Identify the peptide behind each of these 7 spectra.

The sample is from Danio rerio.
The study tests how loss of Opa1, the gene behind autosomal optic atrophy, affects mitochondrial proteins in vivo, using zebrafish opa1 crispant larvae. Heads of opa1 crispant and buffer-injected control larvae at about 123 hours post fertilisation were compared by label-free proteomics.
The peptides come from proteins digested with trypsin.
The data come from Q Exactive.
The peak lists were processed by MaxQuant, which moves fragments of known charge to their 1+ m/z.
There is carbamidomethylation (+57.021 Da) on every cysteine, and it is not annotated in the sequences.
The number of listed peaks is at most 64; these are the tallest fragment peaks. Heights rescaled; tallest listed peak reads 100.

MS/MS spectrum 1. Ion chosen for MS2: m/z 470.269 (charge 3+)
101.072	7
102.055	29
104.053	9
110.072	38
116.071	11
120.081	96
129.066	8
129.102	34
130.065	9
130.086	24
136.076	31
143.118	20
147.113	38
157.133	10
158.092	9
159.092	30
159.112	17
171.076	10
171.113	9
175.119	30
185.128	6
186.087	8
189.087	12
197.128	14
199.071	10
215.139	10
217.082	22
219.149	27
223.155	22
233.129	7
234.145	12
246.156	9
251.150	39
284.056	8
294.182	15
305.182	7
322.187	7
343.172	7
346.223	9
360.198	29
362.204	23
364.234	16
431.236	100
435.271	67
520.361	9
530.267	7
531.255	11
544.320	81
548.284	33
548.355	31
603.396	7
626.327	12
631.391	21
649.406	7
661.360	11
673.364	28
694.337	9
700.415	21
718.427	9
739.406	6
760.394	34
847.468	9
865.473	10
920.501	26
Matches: {"HLLALTSELANAR": "99%"}
Modified residues: none
Measured neutral mass: 1407.785 Da
Residues whose order the peaks leave open: H1-L2
What each peak is: Imm-E 102.055, Imm-H 110.072, internal LA-CO 157.133, y1-NH3+ 158.092, internal TS-H2O 171.076, y1+ 175.119, internal LA 185.128, internal AN 186.087, internal TS 189.087, internal LT-H2O 197.128, internal SE-H2O 199.071, internal LT 215.139, internal SE 217.082, a2+ 223.155, y2+ 246.156, b2+ 251.150, y3-NH3+ 343.172, b3-H2O+ 346.223, y3+ 360.198, b3+ 364.234, y4+ 431.236, b4+ 435.271, a5+ 520.361, y5+ 544.320, b5+ 548.355, b6-H2O+ 631.391, b6+ 649.406, y6+ 673.364, b7-H2O+ 718.427, y7+ 760.394, b8-H2O+ 847.468, b8+ 865.473

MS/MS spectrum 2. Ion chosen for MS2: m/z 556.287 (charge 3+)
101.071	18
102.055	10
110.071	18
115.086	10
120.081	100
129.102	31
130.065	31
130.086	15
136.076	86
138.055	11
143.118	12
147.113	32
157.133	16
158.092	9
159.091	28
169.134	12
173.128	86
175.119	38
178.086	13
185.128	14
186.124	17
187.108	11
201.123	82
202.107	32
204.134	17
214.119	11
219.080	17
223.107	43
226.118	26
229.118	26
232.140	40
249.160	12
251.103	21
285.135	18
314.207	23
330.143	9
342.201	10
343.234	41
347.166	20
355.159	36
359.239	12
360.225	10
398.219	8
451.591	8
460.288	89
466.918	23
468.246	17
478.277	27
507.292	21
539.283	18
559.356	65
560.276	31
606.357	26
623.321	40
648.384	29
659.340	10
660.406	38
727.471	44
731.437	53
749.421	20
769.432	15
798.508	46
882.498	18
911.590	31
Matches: {"YSPQEIAM[Oxidation]ATVTALR": "99%"}
Modified residues: oxidation on M8
Measured neutral mass: 1665.839 Da
Residues whose order the peaks leave open: Y1-S2, P3-M8, A13-L14
What each peak is: Imm-Q 101.071, Imm-E 102.055, Imm-Y 136.076, y1-NH3+ 158.092, y1+ 175.119, a2+ 223.107, b2+ 251.103, b3-H2O+ 330.143, internal PQE 355.159, y3+ 359.239, y4+ 460.288, internal PQEI 468.246, internal PQEIA 539.283, y5+ 559.356, y6+ 660.406, y7+ 731.437

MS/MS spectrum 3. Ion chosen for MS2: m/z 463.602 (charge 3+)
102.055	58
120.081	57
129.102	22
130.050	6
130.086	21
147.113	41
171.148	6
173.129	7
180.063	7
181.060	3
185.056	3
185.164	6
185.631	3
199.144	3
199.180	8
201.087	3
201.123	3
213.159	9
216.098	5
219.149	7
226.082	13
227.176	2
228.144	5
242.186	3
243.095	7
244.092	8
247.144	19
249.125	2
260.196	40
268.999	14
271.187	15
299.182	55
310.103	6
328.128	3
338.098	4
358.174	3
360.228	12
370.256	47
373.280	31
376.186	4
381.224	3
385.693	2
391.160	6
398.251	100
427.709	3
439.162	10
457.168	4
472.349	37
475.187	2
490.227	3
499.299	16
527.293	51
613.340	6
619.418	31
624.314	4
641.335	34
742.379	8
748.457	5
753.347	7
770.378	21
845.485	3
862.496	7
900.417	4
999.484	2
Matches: {"RAAVENEFVLLK": "99%"}
Modified residues: none
Measured neutral mass: 1387.784 Da
Residues whose order the peaks leave open: R1-A2
What each peak is: Imm-E 102.055, Imm-F 120.081, y1-H2O+ 129.102, y1-NH3+ 130.086, y1+ 147.113, internal VL-CO 185.164, internal LL-CO 199.180, internal VL 213.159, internal EN-CO 216.098, internal FV-CO 219.149, internal EN-H2O 226.082, internal LL 227.176, b2+ 228.144, y2-H2O+ 242.186, internal EN 244.092, internal FV 247.144, y2+ 260.196, a3+ 271.187, b3+ 299.182, internal EFV-H2O 358.174, internal FVL 360.228, a4+ 370.256, y3+ 373.280, internal EFV 376.186, b4-NH3+ 381.224, b7++ 385.693, internal NEF 391.160, b4+ 398.251, y4+ 472.349, internal NEFV 490.227, a5+ 499.299, b5+ 527.293, a6+ 613.340, y5+ 619.418, b6-NH3+ 624.314, b6+ 641.335, a7+ 742.379, y6+ 748.457, b7-NH3+ 753.347, b7+ 770.378, y7+ 862.496, b8-NH3+ 900.417, b9-NH3+ 999.484

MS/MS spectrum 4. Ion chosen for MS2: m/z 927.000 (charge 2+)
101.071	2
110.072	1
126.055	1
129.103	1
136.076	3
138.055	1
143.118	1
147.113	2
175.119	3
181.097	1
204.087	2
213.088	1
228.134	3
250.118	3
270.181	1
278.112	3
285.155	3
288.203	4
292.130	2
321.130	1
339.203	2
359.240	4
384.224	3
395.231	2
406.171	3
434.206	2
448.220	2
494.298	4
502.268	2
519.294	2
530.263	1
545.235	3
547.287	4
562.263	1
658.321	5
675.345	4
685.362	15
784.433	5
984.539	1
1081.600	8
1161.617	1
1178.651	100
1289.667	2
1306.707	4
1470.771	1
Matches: {"VGINYQPPTVVPGGDLAR": "99%"}
Modified residues: none
Measured neutral mass: 1851.985 Da
Residues whose order the peaks leave open: V1-I3, T9-V10, P12-D15, L16-A17
What each peak is: Imm-Q 101.071, a2+ 129.103, Imm-Y 136.076, y1+ 175.119, internal IN 228.134, internal NY-CO 250.118, b3+ 270.181, internal NY 278.112, internal GIN 285.155, internal YQ 292.130, y3+ 359.240, b4+ 384.224, internal PPTV 395.231, internal NYQ 406.171, internal GINY 448.220, internal PPTVV 494.298, a5+ 519.294, b5-NH3+ 530.263, b5+ 547.287, b6-NH3+ 658.321, b6+ 675.345, y7+ 685.362, y8+ 784.433, y10+ 984.539, y11+ 1081.600, y12-NH3+ 1161.617, y12+ 1178.651, y13+ 1306.707

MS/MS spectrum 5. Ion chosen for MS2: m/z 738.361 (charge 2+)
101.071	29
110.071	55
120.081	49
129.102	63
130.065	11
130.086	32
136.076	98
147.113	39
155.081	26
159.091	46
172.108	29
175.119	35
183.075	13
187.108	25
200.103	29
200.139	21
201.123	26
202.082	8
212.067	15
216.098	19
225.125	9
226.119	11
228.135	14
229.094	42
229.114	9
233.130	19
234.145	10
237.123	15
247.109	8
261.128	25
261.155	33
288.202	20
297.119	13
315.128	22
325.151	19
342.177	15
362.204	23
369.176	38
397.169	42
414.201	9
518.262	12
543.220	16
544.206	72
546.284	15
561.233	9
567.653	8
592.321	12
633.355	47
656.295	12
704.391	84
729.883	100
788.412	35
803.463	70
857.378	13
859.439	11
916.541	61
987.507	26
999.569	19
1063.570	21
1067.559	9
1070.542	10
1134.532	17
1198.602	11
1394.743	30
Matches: {"NNLM[Oxidation]QAEIEELR": "90%"}
Modified residues: oxidation on M4
Measured neutral mass: 1474.707 Da
Residues whose order the peaks leave open: E7-I8
What each peak is: Imm-Q 101.071, y1+ 175.119, b2-NH3+ 212.067, b2+ 229.094, y2+ 288.202, b3-NH3+ 325.151, b3+ 342.177, y4+ 546.284, y6+ 788.412, y7+ 859.439, y8+ 987.507, y9-CH4SO+ 1070.542, y9+ 1134.532

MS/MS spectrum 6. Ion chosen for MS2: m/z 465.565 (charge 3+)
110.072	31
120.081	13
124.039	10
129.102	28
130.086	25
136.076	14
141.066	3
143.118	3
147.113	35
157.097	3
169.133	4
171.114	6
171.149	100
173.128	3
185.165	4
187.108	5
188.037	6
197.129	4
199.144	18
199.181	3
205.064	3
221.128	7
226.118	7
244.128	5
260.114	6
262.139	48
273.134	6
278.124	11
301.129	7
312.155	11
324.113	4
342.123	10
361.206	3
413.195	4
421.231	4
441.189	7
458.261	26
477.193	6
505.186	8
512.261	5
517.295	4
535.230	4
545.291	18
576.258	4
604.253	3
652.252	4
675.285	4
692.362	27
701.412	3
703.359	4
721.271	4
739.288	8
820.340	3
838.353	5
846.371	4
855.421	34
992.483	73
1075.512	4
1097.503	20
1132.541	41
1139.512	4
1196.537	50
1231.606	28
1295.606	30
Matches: {"VVGM[Oxidation]HYFSPVDK": "99%"}
Modified residues: oxidation on M4
Measured neutral mass: 1393.673 Da
Residues whose order the peaks leave open: none
What each peak is: Imm-H 110.072, Imm-F 120.081, y1-H2O+ 129.102, y1-NH3+ 130.086, Imm-Y 136.076, y1+ 147.113, internal VG 157.097, internal PV-CO 169.133, a2+ 171.149, internal PV 197.129, b2+ 199.144, internal GM[Oxidation] 205.064, y2-H2O+ 244.128, y2+ 262.139, internal HY-CO 273.134, internal HY 301.129, internal PVD 312.155, internal GM[Oxidation]H 342.123, y3+ 361.206, internal VGM[Oxidation]H 441.189, y4+ 458.261, internal GM[Oxidation]HY 505.186, internal HYFS 535.230, y5+ 545.291, y6+ 692.362, y7+ 855.421, y8+ 992.483, y9-CH4SO+ 1075.512, y10-CH4SO+ 1132.541, y9+ 1139.512, y10+ 1196.537, y11-CH4SO+ 1231.606, y11+ 1295.606

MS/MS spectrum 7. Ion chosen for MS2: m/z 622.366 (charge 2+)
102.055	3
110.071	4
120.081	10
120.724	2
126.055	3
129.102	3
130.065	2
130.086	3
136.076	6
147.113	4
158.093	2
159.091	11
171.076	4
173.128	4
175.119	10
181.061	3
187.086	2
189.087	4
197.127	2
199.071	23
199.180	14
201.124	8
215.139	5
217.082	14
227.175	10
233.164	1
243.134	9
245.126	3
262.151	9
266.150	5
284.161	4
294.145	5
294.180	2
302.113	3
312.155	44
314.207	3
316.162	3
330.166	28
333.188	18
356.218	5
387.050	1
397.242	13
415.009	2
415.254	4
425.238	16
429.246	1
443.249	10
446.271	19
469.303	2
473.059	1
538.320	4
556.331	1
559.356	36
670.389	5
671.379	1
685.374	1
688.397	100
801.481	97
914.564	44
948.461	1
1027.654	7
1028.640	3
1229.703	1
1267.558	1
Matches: {"ESLLIELLASR": "99%"}
Modified residues: none
Measured neutral mass: 1242.717 Da
Residues whose order the peaks leave open: E1-S2
What each peak is: a1+ 102.055, y1-NH3+ 158.093, internal SL-CO 173.128, y1+ 175.119, a2+ 189.087, b2-H2O+ 199.071, internal LL-CO 199.180, internal SL 201.124, internal IE-CO 215.139, b2+ 217.082, internal LL 227.175, internal IE 243.134, y2-NH3+ 245.126, y2+ 262.151, b3-H2O+ 312.155, internal SLL 314.207, y3-NH3+ 316.162, b3+ 330.166, y3+ 333.188, internal LIE 356.218, a4+ 415.254, b4-H2O+ 425.238, y4-NH3+ 429.246, b4+ 443.249, y4+ 446.271, internal LLIE 469.303, b5-H2O+ 538.320, b5+ 556.331, y5+ 559.356, y6-H2O+ 670.389, b6+ 685.374, y6+ 688.397, y7+ 801.481, y8+ 914.564, y9+ 1027.654